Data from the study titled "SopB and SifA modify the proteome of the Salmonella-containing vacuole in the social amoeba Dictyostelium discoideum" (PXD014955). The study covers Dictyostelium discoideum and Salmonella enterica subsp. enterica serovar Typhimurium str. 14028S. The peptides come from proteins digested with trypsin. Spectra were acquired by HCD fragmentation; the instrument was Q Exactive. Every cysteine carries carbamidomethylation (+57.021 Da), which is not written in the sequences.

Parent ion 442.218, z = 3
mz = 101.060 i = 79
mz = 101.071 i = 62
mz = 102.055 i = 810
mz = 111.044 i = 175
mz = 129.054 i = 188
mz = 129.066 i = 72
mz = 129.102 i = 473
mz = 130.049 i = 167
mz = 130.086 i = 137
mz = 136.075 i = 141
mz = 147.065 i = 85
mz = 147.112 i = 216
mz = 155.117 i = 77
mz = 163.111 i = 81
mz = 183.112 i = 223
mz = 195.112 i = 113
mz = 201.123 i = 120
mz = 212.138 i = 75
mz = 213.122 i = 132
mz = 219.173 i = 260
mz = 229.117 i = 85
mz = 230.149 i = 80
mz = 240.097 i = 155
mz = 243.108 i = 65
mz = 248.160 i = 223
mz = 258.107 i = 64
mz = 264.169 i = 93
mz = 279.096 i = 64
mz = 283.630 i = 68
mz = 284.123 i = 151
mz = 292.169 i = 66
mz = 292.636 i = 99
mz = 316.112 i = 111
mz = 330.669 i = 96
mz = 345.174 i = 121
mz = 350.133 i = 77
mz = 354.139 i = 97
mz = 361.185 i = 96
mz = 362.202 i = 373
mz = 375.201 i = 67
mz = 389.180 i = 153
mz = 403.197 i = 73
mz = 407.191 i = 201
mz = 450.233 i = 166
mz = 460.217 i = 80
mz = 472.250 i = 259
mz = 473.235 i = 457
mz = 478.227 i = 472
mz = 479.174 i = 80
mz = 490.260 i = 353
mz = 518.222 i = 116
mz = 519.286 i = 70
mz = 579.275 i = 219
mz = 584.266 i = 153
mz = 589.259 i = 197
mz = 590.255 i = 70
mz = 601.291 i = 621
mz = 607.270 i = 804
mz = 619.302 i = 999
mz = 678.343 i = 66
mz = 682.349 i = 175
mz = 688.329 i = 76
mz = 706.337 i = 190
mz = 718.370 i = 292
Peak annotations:
* 101.071 = Q immonium
* 102.055 = E immonium
* 129.102 = y1-H2O
* 130.086 = y1-NH3
* 136.075 = Y immonium
* 147.112 = y1
* 201.123 = internal EV-CO
* 229.117 = internal EV
* 230.149 = y2-H2O
* 240.097 = internal EQ-H2O
* 243.108 = internal QN
* 248.160 = y2
* 258.107 = internal EQ
* 264.169 = a2
* 279.096 = internal YD
* 316.112 = internal DAE
* 345.174 = y3-NH3
* 350.133 = internal YDA
* 362.202 = y3
* 389.180 = b3-H2O
* 407.191 = b3
* 450.233 = a4
* 460.217 = b4-H2O
* 472.250 = y4-H2O
* 473.235 = y4-NH3
* 478.227 = b4
* 479.174 = internal YDAE
* 490.260 = y4
* 579.275 = a5
* 589.259 = b5-H2O
* 601.291 = y5-H2O
* 607.270 = b5
* 619.302 = y5
* 678.343 = a6
* 688.329 = b6-H2O
* 706.337 = b6
* 718.370 = y6
Candidates, best first:
* KYDAEVEQNTK (99%)
Elemental formula: C56H89N15O22
Calculated mass: 1323.6307 Da
Bonds covered: 8 of 10
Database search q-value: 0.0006
Protein: Myosin-2 heavy chain (mhcA, P08799)